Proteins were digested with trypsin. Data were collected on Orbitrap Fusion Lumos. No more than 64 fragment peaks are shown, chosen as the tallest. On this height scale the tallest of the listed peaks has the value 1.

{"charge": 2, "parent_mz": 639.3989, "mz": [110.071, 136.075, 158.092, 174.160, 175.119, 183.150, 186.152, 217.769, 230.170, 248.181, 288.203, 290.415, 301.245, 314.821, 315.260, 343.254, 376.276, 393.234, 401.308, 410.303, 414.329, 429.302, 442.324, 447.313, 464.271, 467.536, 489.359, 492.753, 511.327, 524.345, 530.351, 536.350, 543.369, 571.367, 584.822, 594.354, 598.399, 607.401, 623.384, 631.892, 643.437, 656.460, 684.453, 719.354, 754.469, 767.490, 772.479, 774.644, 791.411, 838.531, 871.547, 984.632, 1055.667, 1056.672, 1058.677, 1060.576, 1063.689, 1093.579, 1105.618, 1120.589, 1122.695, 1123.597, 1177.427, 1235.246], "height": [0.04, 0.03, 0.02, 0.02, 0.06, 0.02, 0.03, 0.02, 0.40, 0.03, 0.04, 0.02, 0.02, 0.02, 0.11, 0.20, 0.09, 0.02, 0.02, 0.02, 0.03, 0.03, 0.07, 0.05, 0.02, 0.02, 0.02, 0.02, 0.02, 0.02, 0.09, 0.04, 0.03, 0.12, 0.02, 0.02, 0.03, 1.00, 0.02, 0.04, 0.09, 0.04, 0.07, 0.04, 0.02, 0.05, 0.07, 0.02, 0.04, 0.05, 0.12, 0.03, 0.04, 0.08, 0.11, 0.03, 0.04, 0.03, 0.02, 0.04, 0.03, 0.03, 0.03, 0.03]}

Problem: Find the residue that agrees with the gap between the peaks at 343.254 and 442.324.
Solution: gap=99.070; residue=valine (V); residue mass=99.068

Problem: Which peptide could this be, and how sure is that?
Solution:
* (+229.16)-IVELM(+15.99)AK(+229.16) - 0.99

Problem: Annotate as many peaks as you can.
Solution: 230.170 (tag ion), 315.260 (a1), 343.254 (b1), 376.276 (y1), 414.329 (a2), 429.302 (y2-H2O), 442.324 (b2), 447.313 (y2), 530.351 (y3-CH4SO), 543.369 (a3), 571.367 (b3), 594.354 (y3), 607.401 (precursor-CH4SO²⁺), 643.437 (y4-CH4SO), 656.460 (a4), 684.453 (b4), 767.490 (b5-CH4SO), 772.479 (y5-CH4SO), 838.531 (b6-CH4SO), 871.547 (y6-CH4SO)

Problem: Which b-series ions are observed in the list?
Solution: b1, b2, b3 and b4.

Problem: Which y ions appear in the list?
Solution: y1, y2 and y3.

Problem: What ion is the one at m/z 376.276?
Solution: At m/z 376.276: y1, corresponding to the last residue (K), charge 1+.

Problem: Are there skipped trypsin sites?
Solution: Count: 0.